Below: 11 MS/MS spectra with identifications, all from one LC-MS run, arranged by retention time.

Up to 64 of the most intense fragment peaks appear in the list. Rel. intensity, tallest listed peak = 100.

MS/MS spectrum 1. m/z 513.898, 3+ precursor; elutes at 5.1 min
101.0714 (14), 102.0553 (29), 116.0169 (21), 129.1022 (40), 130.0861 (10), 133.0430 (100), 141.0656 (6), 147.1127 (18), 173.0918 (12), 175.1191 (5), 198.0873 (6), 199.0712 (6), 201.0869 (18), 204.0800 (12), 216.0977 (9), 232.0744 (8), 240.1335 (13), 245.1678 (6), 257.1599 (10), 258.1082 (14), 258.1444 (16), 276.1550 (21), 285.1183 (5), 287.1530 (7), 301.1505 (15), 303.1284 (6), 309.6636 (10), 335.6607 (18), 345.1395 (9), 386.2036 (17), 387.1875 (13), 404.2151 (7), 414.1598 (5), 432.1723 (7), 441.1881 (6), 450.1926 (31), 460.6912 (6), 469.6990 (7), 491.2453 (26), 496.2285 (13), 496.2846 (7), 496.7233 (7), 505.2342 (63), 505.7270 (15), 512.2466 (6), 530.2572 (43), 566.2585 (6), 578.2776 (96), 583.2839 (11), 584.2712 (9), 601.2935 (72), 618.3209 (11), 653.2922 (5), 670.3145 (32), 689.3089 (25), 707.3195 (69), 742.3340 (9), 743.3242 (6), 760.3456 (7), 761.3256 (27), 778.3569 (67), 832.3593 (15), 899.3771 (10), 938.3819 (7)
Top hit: KQESGAC[Carbamidomethyl]AESSQEK as its M+1 isotope, probability 0.99
PTMs: carbamidomethylation on C7
Calculated mass: 1537.6679 Da
Fragment ions:
101.0714  immonium Q
102.0553  immonium E
129.1022  y1-18
130.0861  y1-17
133.0430  immonium C(cam)
147.1127  y1
173.0918  int. AE-28
198.0873  int. SQ-18
201.0869  int. AE
204.0800  int. AC[Carbamidomethyl]-28
216.0977  int. SQ
232.0744  int. AC[Carbamidomethyl]
240.1335  b2-17
257.1599  b2
258.1082  int. QE
258.1444  y2-18
276.1550  y2
285.1183  int. SSQ-18
301.1505  b6^2+
303.1284  int. SSQ
345.1395  int. QES
386.2036  b3
387.1875  y3-17
404.2151  y3
432.1723  int. ESSQ
460.6912  y8-18^2+
469.6990  y8^2+
491.2453  y4
512.2466  b5-18
530.2572  b5
578.2776  y5
583.2839  b6-18
584.2712  b6-17
601.2935  b6
689.3089  y6-18
707.3195  y6
760.3456  y7-18
761.3256  b7
778.3569  y7
832.3593  b8
938.3819  y8

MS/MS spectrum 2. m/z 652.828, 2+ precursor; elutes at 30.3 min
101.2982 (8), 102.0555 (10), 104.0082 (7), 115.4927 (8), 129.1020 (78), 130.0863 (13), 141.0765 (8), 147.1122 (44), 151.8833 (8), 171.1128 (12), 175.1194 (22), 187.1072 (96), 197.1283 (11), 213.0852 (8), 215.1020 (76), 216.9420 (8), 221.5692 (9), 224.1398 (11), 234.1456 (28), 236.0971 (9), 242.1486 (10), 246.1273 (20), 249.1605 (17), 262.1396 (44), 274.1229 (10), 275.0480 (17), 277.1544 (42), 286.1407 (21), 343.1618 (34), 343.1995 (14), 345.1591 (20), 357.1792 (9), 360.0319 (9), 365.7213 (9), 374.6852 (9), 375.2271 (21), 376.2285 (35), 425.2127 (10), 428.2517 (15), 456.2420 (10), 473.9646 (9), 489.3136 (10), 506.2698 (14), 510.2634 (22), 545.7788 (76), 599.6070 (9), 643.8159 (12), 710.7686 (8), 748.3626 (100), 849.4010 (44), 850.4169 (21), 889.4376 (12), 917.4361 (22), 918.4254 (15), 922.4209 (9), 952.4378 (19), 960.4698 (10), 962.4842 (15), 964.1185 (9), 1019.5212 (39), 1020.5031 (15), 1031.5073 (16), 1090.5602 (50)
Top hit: DVAGLTPC[Carbamidomethyl]KESK, probability 0.99
PTMs: carbamidomethylation on C8
Calculated mass: 1303.6442 Da
Organism: Marchantia polymorpha
Fragment ions:
102.0555  immonium E
129.1020  y1-18
130.0863  y1-17
147.1122  y1
171.1128  int. VA
187.1072  a2
215.1020  b2
234.1456  y2
242.1486  int. AGL
286.1407  b3
343.1618  b4
343.1995  int. AGLT
374.6852  y6^2+
425.2127  y7^2+
428.2517  a5
456.2420  b5
510.2634  y9^2+
545.7788  y10^2+
643.8159  prec-18^2+
748.3626  y6
849.4010  y7
962.4842  y8
1019.5212  y9
1090.5602  y10

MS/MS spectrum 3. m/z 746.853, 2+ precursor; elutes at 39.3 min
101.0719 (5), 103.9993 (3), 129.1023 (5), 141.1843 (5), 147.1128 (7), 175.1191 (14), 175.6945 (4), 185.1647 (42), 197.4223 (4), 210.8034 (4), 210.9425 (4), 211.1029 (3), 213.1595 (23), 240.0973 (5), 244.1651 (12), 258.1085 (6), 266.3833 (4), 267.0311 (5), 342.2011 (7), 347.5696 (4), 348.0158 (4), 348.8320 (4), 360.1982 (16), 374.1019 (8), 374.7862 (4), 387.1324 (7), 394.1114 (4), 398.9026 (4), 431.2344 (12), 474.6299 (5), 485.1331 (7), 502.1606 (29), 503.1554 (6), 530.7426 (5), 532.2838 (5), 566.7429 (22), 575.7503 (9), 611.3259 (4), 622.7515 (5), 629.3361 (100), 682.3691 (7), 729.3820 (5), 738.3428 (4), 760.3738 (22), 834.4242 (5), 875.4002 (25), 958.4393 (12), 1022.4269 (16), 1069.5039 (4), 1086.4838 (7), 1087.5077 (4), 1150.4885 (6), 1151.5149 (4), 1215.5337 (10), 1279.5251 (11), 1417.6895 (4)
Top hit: IVEQM[Oxidation]DMPTAGQR as its M+1 isotope, probability 0.99
PTMs: oxidation on M5
Calculated mass: 1490.6857 Da
Organism: Marchantia polymorpha
Fragment ions:
101.0719  immonium Q
175.1191  y1
185.1647  a2
213.1595  b2
240.0973  int. EQ-18
258.1085  int. EQ
342.2011  b3
360.1982  y3
394.1114  int. M[Oxidation]DM
431.2344  y4
532.2838  y5
566.7429  y10-18^2+
575.7503  y10^2+
611.3259  y6-18
629.3361  y6
760.3738  y7
875.4002  y8
958.4393  y9-64
1022.4269  y9
1150.4885  y10
1215.5337  y11-64
1279.5251  y11

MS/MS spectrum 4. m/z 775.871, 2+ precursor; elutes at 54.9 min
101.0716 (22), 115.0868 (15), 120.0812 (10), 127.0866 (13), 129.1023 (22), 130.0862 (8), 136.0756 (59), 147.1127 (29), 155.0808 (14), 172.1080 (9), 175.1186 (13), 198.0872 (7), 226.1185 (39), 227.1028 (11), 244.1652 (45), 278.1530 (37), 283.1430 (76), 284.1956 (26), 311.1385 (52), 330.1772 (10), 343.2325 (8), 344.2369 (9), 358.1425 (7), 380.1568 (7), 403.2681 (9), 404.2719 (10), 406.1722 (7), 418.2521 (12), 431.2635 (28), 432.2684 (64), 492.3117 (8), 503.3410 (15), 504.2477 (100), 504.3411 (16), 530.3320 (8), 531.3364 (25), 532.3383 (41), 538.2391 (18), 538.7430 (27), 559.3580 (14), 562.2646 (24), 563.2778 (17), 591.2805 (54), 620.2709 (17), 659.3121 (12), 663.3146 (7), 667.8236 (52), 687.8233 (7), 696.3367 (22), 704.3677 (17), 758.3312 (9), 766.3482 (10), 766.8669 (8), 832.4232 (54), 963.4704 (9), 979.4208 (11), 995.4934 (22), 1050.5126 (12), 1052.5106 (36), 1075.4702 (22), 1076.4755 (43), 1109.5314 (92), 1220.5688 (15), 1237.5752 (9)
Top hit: ASGPQGGYGALSPEMK as its M+1 isotope, probability 0.99
PTMs: none
Calculated mass: 1548.7242 Da
Organism: Marchantia polymorpha
Fragment ions:
101.0716  immonium Q
127.0866  int. GP-28
129.1023  y1-18
130.0862  y1-17
136.0756  immonium Y
147.1127  y1
155.0808  int. GP
198.0872  b3-18
226.1185  int. PQ
227.1028  int. PE
278.1530  y2
358.1425  int. PEM
406.1722  int. QGGY
504.2477  y4
591.2805  y5
659.3121  y13-17^2+
667.8236  y13^2+
687.8233  y14-17^2+
696.3367  y14^2+
704.3677  y6
832.4232  y8
995.4934  y9
1052.5106  y10
1109.5314  y11
1220.5688  y12-17
1237.5752  y12

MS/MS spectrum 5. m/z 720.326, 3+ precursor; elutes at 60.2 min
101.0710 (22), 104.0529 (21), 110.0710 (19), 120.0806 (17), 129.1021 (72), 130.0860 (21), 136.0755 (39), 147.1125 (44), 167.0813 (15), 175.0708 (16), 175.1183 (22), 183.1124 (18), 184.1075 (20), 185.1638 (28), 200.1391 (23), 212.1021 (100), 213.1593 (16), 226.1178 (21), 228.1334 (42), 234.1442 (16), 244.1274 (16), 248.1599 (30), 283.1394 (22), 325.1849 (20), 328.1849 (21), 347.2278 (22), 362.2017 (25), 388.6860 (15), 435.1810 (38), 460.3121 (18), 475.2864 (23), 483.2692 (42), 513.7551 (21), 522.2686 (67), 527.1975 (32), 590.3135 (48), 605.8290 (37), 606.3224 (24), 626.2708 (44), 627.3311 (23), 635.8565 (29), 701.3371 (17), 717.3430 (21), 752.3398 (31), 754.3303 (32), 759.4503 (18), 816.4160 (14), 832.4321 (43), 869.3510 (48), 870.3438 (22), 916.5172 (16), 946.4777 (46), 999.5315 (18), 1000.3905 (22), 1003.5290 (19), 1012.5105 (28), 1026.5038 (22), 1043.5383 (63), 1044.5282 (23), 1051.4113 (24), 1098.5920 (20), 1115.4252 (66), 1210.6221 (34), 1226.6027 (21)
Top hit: M[Oxidation]NQHVQDMDPNLEDLNTK as its M+1 isotope, probability 0.90; else MNQH[Oxidation]VQDMDPNLEDLNTK as its M+1 isotope, probability 0.05
PTMs: oxidation on M1
Calculated mass: 2156.9467 Da
Fragment ions, taking the likeliest candidate:
101.0710  immonium Q
104.0529  immonium M
110.0710  immonium H
129.1021  y1-18
130.0860  y1-17
147.1125  y1
184.1075  int. PN-28
200.1391  int. VQ-28
212.1021  int. PN
228.1334  int. VQ
248.1599  y2
325.1849  int. PNL
362.2017  y3
435.1810  b7^2+
475.2864  y4
513.7551  y9-17^2+
522.2686  y9^2+
527.1975  b4
590.3135  y5
626.2708  b5
701.3371  y6-18
754.3303  b6
832.4321  y7
869.3510  b7
946.4777  y8
1000.3905  b8
1026.5038  y9-17
1043.5383  y9
1115.4252  b9

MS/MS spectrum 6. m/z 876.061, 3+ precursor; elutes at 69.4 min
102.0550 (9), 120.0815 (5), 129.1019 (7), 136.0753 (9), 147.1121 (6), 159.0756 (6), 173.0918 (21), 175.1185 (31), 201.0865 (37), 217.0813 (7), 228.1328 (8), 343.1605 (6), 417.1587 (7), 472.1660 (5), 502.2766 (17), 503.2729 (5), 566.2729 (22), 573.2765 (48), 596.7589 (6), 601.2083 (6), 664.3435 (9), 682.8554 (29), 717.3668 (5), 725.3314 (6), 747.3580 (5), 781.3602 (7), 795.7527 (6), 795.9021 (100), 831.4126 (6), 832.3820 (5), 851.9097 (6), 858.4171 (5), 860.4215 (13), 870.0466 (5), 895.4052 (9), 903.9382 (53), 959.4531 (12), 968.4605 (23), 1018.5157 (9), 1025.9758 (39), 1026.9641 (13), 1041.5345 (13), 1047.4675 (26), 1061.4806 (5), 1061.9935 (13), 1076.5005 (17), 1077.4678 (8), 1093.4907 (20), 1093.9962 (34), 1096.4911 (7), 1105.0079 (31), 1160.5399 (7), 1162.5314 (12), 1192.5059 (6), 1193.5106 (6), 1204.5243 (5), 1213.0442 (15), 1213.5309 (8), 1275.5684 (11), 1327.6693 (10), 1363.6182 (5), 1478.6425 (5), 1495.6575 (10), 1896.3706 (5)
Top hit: AETDGTDESEPEPVQVRPDWPDR as its M+1 isotope, probability 0.99
PTMs: none
Calculated mass: 2624.1627 Da
Fragment ions:
102.0550  immonium E
159.0756  int. GT
173.0918  a2
175.1185  y1
201.0865  b2
217.0813  int. TD
228.1328  int. VQ
417.1587  b4
573.2765  y4
682.8554  y11^2+
795.9021  y13^2+
851.9097  y14-17^2+
860.4215  y14^2+
870.0466  prec-17^3+
903.9382  y15^2+
959.4531  y16-18^2+
968.4605  y16^2+
1025.9758  y17^2+
1076.5005  y18^2+
1096.4911  y19-17^2+
1105.0079  y19^2+
1162.5314  y20^2+
1204.5243  y21-17^2+
1213.0442  y21^2+

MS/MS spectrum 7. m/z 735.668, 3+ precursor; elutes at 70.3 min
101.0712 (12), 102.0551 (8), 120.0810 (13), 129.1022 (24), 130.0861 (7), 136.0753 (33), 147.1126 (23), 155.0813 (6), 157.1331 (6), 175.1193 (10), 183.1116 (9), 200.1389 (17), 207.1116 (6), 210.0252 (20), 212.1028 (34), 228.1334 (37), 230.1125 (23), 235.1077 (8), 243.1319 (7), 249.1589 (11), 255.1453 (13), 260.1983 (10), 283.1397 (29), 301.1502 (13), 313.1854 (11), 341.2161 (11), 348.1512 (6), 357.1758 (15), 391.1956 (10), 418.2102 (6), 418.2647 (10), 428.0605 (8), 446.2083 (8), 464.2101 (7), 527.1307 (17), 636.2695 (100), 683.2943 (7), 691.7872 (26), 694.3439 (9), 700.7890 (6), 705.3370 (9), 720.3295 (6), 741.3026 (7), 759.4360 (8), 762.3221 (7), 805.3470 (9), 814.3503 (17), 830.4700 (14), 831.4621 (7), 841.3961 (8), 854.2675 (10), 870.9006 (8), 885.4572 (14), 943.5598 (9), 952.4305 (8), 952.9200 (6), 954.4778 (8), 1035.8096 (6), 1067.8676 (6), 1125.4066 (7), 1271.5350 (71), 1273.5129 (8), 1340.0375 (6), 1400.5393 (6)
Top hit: GATAYLNLEPGDC[Carbamidomethyl]HGDDSALK as its M+1 isotope, probability 0.99
PTMs: carbamidomethylation on C13
Calculated mass: 2202.9852 Da
Organism: Marchantia polymorpha
Fragment ions:
101.0712  a2
102.0551  immonium E
129.1022  y1-18
130.0861  y1-17
136.0753  immonium Y
147.1126  y1
155.0813  int. PG
200.1389  int. LN-28
207.1116  int. AY-28
212.1028  b3-18
228.1334  int. LN
230.1125  b3
235.1077  int. AY
243.1319  int. LE
260.1983  y2
283.1397  b4-18
301.1502  b4
341.2161  int. LNL
357.1758  int. NLE
391.1956  int. YLN
418.2647  y4
446.2083  b5-18
464.2101  b5
636.2695  y12^2+
691.7872  y13-18^2+
700.7890  y13^2+
705.3370  y7
805.3470  y15-18^2+
814.3503  y15^2+
870.9006  y16^2+
952.4305  y17^2+
1271.5350  y12

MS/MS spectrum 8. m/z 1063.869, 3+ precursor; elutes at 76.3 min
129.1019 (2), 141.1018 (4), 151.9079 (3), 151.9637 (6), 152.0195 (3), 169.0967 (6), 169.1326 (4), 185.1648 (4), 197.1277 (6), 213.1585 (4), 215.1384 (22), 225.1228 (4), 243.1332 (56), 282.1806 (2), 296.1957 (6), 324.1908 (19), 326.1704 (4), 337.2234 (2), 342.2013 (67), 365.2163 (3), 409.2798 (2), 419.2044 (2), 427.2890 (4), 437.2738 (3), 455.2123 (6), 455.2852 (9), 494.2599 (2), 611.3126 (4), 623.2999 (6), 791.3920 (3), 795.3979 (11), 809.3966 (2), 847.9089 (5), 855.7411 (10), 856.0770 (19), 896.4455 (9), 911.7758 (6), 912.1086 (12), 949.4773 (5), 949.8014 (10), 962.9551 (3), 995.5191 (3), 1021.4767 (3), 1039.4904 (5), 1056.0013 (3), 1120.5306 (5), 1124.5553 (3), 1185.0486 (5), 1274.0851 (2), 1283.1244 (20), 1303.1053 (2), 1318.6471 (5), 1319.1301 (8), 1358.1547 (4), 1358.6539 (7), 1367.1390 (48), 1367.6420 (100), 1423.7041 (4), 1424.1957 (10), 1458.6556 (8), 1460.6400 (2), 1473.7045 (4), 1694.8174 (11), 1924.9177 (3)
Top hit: EIVLPAPVEESVTEPESEKEVTPSPTHEK as its M+2 isotope, probability 0.99
PTMs: none
Calculated mass: 3186.5820 Da
Organism: Marchantia polymorpha
Fragment ions:
129.1019  y1-18
141.1018  int. PA-28
169.0967  int. PA
169.1326  int. PV-28
185.1648  int. IV-28
197.1277  int. PV
213.1585  int. IV
215.1384  a2
225.1228  b2-18
243.1332  b2
282.1806  int. LPA
324.1908  b3-18
326.1704  int. PVE
342.2013  b3
365.2163  int. PAPV
427.2890  a4
437.2738  b4-18
455.2123  int. PVEE
455.2852  b4
494.2599  int. PAPVE
611.3126  y5
623.2999  int. PAPVEE
795.3979  y7
847.9089  y15^2+
896.4455  y8
962.9551  y17^2+
995.5191  y9
1056.0013  y19^2+
1120.5306  y20^2+
1124.5553  y10
1185.0486  y21^2+
1358.1547  y25-18^2+
1358.6539  y25-17^2+
1423.7041  y26^2+
1424.1957  y26^2+ iso1
1694.8174  y15
1924.9177  y17

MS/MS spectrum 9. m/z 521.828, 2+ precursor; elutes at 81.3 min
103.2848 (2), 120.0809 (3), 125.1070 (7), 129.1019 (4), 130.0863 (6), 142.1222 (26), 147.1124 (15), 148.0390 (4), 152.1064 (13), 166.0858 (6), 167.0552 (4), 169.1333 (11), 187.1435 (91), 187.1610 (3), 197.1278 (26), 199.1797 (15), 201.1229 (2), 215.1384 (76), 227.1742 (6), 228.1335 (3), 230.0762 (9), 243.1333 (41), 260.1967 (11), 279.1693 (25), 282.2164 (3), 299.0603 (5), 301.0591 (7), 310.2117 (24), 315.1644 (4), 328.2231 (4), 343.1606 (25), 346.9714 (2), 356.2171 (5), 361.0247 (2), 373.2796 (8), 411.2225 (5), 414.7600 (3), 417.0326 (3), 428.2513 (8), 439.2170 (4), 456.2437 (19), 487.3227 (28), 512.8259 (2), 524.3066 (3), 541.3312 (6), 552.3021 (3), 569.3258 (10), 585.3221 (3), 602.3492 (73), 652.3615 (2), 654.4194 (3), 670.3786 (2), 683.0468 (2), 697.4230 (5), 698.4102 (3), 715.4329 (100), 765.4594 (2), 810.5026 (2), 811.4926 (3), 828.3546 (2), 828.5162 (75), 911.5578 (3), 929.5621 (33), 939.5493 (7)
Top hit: LTILN[Deamidated]NLLK, probability 0.95; else LTILNN[Deamidated]LLK, probability 0.05
PTMs: deamidation on N5
Calculated mass: 1041.6434 Da
Fragment ions, taking the likeliest candidate:
129.1019  y1-18
130.0863  y1-17
147.1124  y1
187.1435  a2
197.1278  b2-18
199.1797  int. IL-28
215.1384  b2
227.1742  int. IL
228.1335  int. NL
230.0762  int. N[Deamidated]N
260.1967  y2
310.2117  b3-18
328.2231  b3
343.1606  int. LN[Deamidated]N
373.2796  y3
414.7600  y7^2+
456.2437  int. ILN[Deamidated]N
487.3227  y4
512.8259  prec-18^2+
585.3221  y5-17
602.3492  y5
652.3615  b6-18
670.3786  b6
698.4102  y6-17
715.4329  y6
811.4926  y7-17
828.5162  y7
911.5578  y8-18
929.5621  y8

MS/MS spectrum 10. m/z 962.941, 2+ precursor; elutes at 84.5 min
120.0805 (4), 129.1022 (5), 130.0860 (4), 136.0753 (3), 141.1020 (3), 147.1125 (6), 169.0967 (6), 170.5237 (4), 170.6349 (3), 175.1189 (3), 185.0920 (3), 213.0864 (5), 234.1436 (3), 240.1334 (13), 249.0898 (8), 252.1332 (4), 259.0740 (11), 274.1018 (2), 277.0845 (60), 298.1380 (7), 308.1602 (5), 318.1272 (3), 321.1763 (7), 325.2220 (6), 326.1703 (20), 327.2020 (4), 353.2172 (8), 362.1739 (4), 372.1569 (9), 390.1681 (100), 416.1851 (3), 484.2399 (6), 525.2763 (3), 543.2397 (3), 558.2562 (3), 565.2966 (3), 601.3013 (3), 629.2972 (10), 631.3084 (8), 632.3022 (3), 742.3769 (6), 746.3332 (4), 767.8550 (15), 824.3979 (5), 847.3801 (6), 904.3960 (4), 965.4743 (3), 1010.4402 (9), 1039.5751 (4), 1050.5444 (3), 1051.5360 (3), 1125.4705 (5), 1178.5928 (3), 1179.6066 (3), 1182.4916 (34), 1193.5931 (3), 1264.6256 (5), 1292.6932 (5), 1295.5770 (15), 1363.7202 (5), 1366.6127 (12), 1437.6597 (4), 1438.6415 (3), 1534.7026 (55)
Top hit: M[Oxidation]ELPAAIGDYTDFYSSK as its M+1 isotope, probability 0.99
PTMs: oxidation on M1
Calculated mass: 1922.8608 Da
Organism: Marchantia polymorpha
Fragment ions:
120.0805  immonium F
129.1022  y1-18
130.0860  y1-17
136.0753  immonium Y
141.1020  int. PA-28
147.1125  y1
169.0967  int. PA
213.0864  b2-64
234.1436  y2
240.1334  int. PAA
249.0898  a2
259.0740  b2-18
277.0845  b2
321.1763  y3
326.1703  b3-64
353.2172  int. LPAA
362.1739  a3
372.1569  b3-18
390.1681  b3
484.2399  y4
558.2562  b5
565.2966  b6-64
601.3013  a6
629.2972  b6
631.3084  y5
742.3769  b7
746.3332  y6
767.8550  y14^2+
824.3979  y15^2+
847.3801  y7
1010.4402  y8
1125.4705  y9
1182.4916  y10
1295.5770  y11
1366.6127  y12
1437.6597  y13
1534.7026  y14

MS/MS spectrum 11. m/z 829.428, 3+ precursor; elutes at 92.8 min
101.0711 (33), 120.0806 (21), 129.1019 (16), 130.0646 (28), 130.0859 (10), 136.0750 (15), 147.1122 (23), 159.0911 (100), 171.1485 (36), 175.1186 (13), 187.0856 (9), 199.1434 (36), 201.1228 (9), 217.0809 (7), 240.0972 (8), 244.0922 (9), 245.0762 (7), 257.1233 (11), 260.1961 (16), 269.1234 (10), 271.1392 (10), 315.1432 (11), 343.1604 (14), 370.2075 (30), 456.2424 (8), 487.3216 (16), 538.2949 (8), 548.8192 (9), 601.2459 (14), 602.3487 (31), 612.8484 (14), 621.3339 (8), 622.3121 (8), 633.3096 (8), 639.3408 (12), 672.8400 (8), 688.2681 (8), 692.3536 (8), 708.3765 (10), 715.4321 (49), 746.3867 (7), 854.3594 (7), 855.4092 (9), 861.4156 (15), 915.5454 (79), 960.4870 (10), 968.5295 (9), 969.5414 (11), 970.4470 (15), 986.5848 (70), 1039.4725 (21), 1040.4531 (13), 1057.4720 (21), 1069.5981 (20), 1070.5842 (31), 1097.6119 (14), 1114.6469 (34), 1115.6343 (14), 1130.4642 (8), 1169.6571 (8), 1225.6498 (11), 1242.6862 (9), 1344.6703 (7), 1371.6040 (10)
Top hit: VVGNPATSEDSWQQASLLDNILK as its M+1 isotope, probability 0.99
PTMs: none
Calculated mass: 2484.2496 Da
Fragment ions:
101.0711  immonium Q
129.1019  y1-18
130.0859  y1-17
147.1122  y1
159.0911  immonium W
171.1485  a2
199.1434  b2
201.1228  int. SL
217.0809  int. SE
245.0762  int. ED
257.1233  int. QQ
260.1961  y2
269.1234  int. GNP
271.1392  int. VGN
315.1432  int. WQ
343.1604  int. LDN
370.2075  b4
456.2424  int. LLDN
487.3216  y4
538.2949  b6
548.8192  y10-18^2+
601.2459  int. PATSED
602.3487  y5
612.8484  y11-18^2+
621.3339  b7-18
622.3121  b7-17
639.3408  b7
715.4321  y6
855.4092  b9
915.5454  y8
970.4470  b10
986.5848  y9
1039.4725  b11-18
1040.4531  b11-17
1057.4720  b11
1097.6119  y10-17
1114.6469  y10
1242.6862  y11
1371.6040  b13

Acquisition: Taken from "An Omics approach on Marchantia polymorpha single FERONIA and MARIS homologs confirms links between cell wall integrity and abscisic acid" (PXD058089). The sample comes from Marchantia polymorpha. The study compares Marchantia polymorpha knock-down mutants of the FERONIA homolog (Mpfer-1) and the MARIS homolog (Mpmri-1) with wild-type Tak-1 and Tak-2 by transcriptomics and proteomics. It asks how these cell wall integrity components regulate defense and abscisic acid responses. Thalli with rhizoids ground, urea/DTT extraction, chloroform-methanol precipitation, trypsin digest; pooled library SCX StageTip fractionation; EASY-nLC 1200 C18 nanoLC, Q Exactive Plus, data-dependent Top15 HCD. Conditions of this sample: run type: fraction series; material: thallus with rhizoids; pooled conditions: Tak-1, Tak-2, Mpfer-1, Mpmri-1; extract: strong cation exchange fractionation; fraction: SCX fraction 5. Proteins were proteolysed with trypsin. The instrument in this experiment was Q Exactive Plus; ions were fragmented by HCD.